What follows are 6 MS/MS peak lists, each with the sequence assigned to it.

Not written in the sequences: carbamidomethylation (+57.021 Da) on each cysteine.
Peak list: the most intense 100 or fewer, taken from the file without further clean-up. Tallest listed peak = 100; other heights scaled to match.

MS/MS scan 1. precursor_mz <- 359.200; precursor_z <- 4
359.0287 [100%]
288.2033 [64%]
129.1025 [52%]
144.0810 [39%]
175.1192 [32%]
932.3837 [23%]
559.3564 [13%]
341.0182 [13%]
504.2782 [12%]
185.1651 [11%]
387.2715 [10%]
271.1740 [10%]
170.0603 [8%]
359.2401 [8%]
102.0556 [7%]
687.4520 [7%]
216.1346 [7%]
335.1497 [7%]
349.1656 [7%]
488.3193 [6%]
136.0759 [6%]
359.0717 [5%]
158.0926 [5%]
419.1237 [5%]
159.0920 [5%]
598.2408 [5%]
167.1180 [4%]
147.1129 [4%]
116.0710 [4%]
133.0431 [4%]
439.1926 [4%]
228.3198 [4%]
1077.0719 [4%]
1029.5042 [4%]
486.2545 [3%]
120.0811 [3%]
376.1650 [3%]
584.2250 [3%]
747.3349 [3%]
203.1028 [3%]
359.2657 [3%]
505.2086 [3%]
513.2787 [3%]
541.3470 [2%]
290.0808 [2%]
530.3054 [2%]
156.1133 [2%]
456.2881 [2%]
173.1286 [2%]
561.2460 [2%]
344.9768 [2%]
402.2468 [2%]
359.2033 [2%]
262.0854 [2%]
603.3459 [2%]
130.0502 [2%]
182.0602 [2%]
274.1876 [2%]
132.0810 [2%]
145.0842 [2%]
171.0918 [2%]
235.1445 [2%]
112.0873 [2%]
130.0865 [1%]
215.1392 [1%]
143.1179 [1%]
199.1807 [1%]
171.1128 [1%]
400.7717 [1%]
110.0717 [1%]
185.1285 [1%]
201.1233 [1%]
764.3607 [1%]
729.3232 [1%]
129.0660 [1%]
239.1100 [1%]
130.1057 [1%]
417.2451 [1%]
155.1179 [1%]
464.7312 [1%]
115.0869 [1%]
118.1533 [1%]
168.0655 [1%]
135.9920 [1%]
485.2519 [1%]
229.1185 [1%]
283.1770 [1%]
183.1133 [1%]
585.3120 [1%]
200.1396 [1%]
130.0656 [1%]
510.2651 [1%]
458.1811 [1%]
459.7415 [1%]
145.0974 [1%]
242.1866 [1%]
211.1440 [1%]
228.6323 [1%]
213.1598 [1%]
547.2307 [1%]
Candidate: SKCEEIKATVIR
Confidence in the match: 99%
Other possibilities: none found
Theoretical neutral mass: 1432.7708 Da
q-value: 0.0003
Measured neutral mass: 1432.771 Da
Residues the ladder does not order: S1-K2
Peaks accounted for: 288.2033: y2, 175.1192: y1, 559.3564: y5, 387.2715: y3, 271.1740: y2-NH3, 102.0556: E immonium, 687.4520: y6, 216.1346: b2, 488.3193: y4, 158.0926: y1-NH3, 419.1237: int CEE, 133.0431: C(cam) immonium, 1029.5042: b9-H2O, 376.1650: b3, 747.3349: b6, 505.2086: b4, 541.3470: y5-H2O, 456.2881: y8-H2O++, 359.2033: parent++++, 112.0873: R-NH3 immonium, 400.7717: y7++, 729.3232: b6-H2O, 464.7312: b8-H2O++

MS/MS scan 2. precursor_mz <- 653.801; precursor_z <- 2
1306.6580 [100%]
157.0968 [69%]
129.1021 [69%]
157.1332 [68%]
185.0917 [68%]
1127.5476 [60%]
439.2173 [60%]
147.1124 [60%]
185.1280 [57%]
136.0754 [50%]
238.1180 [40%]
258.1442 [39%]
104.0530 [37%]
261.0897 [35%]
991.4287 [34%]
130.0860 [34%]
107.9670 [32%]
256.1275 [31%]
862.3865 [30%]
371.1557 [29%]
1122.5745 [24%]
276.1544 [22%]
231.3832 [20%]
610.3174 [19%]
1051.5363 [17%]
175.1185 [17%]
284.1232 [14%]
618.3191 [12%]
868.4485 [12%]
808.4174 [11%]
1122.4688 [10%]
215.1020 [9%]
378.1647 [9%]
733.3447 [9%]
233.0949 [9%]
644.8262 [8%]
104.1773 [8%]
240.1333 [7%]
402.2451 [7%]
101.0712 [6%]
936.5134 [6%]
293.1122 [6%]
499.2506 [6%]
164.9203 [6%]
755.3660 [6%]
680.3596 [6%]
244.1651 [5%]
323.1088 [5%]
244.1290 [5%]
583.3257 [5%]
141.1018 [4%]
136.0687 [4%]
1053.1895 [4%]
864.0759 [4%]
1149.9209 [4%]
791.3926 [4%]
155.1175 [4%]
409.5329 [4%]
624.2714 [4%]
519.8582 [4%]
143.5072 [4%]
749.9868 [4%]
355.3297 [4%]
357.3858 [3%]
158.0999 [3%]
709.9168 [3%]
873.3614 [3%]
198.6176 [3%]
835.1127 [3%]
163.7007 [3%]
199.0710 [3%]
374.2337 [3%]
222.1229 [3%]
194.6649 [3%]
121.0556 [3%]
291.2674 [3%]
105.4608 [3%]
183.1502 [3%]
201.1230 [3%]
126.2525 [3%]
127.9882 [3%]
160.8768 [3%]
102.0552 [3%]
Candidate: ALMEEDSEVQR
Confidence in the match: 99%
Other possibilities: none found
Theoretical neutral mass: 1305.5871 Da
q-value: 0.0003
Measured neutral mass: 1305.587 Da
Residues the ladder does not order: A1-L2, S7-E8, V9-Q10
Peaks accounted for: 157.1332: a2, 185.1280: b2, 104.0530: M immonium, 991.4287: y8, 862.3865: y7, 175.1185: y1, 618.3191: y5, 1122.4688: y9, 733.3447: y6, 402.2451: y3, 101.0712: Q immonium, 102.0552: E immonium

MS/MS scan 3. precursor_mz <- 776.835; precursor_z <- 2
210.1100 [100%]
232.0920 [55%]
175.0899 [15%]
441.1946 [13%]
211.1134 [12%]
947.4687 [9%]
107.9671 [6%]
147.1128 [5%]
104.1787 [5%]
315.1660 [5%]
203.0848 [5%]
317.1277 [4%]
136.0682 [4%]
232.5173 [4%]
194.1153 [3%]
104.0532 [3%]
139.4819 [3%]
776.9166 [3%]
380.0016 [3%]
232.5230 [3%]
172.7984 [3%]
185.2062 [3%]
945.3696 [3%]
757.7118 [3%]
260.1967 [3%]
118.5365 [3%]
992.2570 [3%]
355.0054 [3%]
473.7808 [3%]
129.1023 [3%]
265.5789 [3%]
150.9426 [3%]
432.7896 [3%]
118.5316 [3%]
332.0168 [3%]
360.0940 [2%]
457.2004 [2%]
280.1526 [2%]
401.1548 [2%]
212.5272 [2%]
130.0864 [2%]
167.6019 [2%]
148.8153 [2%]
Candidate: MANCESENEDLLK
Confidence in the match: 90%
Other possibilities: none found
Theoretical neutral mass: 1551.6545 Da
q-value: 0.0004
Measured neutral mass: 1551.655 Da
Residues the ladder does not order: M1-A2, C4-E5, S6-L11
Peaks accounted for: 175.0899: a2, 947.4687: y8, 147.1128: y1, 203.0848: b2, 317.1277: b3, 104.0532: M immonium, 260.1967: y2, 129.1023: y1-H2O, 130.0864: y1-NH3

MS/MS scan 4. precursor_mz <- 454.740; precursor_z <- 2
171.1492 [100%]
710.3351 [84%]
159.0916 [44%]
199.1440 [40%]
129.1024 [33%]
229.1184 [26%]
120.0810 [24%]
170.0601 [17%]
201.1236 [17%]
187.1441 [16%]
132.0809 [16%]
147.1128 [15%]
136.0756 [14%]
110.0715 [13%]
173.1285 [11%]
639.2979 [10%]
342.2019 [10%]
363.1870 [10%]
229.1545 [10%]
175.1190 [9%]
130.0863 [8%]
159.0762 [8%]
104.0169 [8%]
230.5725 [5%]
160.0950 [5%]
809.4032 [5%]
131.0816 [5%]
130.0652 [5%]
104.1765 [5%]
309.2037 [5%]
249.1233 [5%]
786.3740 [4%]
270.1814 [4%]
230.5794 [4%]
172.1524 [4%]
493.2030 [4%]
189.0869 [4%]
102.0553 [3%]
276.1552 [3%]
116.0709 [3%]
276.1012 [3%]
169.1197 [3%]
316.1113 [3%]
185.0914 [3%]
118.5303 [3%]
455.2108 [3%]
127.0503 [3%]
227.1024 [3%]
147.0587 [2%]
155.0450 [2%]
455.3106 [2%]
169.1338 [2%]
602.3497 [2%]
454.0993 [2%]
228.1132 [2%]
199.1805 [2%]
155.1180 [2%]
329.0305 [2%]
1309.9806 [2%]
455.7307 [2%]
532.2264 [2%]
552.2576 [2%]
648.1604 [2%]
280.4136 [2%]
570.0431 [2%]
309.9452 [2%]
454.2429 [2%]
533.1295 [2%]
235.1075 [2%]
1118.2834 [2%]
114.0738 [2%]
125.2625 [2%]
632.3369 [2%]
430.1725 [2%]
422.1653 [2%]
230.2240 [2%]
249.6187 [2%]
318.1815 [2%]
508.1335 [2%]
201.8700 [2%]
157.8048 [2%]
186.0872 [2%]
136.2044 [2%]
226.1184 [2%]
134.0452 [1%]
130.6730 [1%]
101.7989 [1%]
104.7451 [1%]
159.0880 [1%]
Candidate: VVAFESEK
Confidence in the match: 99%
Other possibilities: none found
Theoretical neutral mass: 907.4651 Da
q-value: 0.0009
Measured neutral mass: 907.465 Da
Residues the ladder does not order: F4-E5
Peaks accounted for: 171.1492: a2, 710.3351: y6, 199.1440: b2, 129.1024: y1-H2O, 120.0810: F immonium, 147.1128: y1, 639.2979: y5, 363.1870: y3, 130.0863: y1-NH3, 809.4032: y7, 270.1814: b3, 172.1524: a2 iso1, 102.0553: E immonium, 276.1552: y2, 318.1815: int VAF

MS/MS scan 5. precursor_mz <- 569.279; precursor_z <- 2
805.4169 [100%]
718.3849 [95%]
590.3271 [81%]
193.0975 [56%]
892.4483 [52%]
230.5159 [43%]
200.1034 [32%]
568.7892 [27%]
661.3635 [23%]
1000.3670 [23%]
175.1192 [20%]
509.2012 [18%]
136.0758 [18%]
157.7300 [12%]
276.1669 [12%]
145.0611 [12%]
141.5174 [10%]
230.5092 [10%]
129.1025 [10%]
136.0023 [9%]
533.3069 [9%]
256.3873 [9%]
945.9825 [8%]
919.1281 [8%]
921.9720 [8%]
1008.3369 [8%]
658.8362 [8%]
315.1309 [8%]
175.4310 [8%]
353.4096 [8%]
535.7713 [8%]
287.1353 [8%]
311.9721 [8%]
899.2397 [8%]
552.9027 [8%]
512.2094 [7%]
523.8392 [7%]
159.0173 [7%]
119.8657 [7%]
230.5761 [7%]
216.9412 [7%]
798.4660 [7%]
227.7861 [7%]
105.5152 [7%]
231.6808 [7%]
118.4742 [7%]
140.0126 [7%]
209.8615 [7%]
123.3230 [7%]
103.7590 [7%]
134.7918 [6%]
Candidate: SGTSSGAGGSITR
Confidence in the match: 99%
Other possibilities: none found
Theoretical neutral mass: 1136.5422 Da
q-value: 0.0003
Measured neutral mass: 1136.543 Da
Residues the ladder does not order: S1-G2, G9-I11
Peaks accounted for: 805.4169: y9, 718.3849: y8, 590.3271: y6, 892.4483: y10, 661.3635: y7, 175.1192: y1, 276.1669: y2, 145.0611: b2, 533.3069: y5, 315.1309: b4-H2O

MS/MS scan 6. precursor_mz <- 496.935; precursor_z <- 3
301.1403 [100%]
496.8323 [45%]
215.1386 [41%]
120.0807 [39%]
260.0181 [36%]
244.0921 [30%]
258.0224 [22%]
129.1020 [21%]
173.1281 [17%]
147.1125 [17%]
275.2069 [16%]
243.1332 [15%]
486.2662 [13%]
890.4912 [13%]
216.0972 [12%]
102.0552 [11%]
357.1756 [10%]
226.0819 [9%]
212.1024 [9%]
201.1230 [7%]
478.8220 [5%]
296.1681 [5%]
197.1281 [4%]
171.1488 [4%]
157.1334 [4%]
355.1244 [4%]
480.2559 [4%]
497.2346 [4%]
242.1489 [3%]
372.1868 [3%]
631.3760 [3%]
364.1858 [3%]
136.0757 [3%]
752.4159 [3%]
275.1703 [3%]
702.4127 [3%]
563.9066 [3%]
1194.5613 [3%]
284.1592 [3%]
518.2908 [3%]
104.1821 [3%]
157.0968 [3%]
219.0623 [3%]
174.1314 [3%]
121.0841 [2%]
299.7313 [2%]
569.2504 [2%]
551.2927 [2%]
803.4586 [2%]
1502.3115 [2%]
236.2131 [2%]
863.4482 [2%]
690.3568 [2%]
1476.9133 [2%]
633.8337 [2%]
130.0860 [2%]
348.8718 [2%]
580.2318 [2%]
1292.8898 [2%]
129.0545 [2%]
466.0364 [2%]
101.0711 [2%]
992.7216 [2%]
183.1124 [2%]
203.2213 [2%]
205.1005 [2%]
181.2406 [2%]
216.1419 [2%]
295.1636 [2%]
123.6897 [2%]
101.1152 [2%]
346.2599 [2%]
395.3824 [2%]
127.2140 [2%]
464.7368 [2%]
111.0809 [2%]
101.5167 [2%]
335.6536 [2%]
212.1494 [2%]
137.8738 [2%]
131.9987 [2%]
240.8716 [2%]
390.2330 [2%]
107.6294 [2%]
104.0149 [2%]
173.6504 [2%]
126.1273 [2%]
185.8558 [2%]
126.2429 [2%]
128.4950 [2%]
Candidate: LENELSTALQDKK
Confidence in the match: 99%
Other possibilities: none found
Theoretical neutral mass: 1487.7831 Da
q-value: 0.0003
Measured neutral mass: 1487.783 Da
Residues the ladder does not order: L1-E2, E4-L5
Peaks accounted for: 215.1386: a2, 129.1020: y1-H2O, 147.1125: y1, 275.2069: y2, 243.1332: b2, 890.4912: y8, 102.0552: E immonium, 357.1756: b3, 372.1868: int QDK, 631.3760: y5, 702.4127: y6, 518.2908: y4, 803.4586: y7, 130.0860: y1-NH3, 101.0711: Q immonium, 216.1419: a2 iso1, 390.2330: y3

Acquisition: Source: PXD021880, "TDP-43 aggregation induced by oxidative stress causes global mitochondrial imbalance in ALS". organism=Mus musculus. The protease here was trypsin. Acquisition was done on Q Exactive HF. Charge deconvolution was applied to those fragments whose charge was readable.